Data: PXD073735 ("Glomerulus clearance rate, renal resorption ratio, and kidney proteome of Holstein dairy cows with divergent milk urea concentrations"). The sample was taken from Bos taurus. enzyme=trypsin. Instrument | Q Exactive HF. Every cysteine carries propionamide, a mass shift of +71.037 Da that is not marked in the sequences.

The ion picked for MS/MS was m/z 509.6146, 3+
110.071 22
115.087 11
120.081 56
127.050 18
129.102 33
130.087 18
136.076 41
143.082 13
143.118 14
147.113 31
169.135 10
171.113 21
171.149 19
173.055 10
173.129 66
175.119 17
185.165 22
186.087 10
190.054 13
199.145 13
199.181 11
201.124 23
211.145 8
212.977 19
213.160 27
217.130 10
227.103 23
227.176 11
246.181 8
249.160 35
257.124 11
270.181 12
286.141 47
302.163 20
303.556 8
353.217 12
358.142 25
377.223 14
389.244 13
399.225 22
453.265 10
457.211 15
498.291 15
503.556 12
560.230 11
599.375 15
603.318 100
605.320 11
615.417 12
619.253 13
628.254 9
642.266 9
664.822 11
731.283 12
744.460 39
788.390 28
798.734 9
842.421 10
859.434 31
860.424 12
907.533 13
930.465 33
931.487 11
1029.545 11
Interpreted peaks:
129.102 → y1-H2O+
130.087 → y1-NH3+
147.113 → y1+
173.055 → b2+
246.181 → y2+
257.124 → int AGQ
270.181 → int VVA
286.141 → b3+
302.163 → y5++
358.142 → int PEM
377.223 → y3+
399.225 → b4+
457.211 → int PEMV
498.291 → b5+
603.318 → y5+
788.390 → y7+
842.421 → y8-NH3+
859.434 → y8+
930.465 → y9+
1029.545 → y10+
Peptide: GDILVVAAGQPEMVK (very strong)
Modifications: none
Calculated monoisotopic mass: 1525.8174 Da
Mass error: +3.0 ppm
Share of listed intensity explained: 39%
Protein's organism: Bos taurus
Precursor neutral mass: 1525.822 Da
Residues whose order the peaks leave open: G1-D2, G9-Q10, P11-E12